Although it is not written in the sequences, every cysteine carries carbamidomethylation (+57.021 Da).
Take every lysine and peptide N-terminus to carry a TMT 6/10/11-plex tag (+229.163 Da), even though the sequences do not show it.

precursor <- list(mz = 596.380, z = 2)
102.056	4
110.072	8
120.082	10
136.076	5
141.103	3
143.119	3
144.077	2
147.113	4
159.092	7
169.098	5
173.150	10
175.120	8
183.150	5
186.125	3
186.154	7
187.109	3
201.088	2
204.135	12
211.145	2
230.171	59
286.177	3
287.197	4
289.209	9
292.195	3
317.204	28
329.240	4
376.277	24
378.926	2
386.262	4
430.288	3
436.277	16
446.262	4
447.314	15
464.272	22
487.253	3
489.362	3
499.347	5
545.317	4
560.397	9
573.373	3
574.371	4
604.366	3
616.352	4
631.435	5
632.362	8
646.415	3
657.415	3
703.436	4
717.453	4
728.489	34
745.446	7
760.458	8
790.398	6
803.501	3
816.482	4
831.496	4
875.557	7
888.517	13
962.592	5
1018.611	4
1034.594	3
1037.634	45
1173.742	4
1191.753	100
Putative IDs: {"SFPALAK": "70%", "SFPAIAK": "25%"}
Mass alone cannot separate the I and L versions.
Observed mass: 1190.745 Da
Peaks accounted for for the first candidate:
- 120.082: immonium F
- 230.171: tag ion
- 289.209: a1
- 317.204: b1
- 376.277: y1
- 430.288: y2-NH3
- 436.277: a2
- 446.262: b2-H2O
- 447.314: y2
- 464.272: b2
- 560.397: y3
- 604.366: a4
- 631.435: y4
- 632.362: b4
- 717.453: a5
- 728.489: y5
- 745.446: b5
- 816.482: b6
- 875.557: y6
- 1191.753: p

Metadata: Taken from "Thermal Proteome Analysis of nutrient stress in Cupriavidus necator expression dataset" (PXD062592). Origin (species): Cupriavidus necator H16. Recorded for this sample: strain: H16; material: cells. The proteins were cleaved with trypsin. Instrument = Q Exactive. Note that fragments of known charge are reported as if singly charged.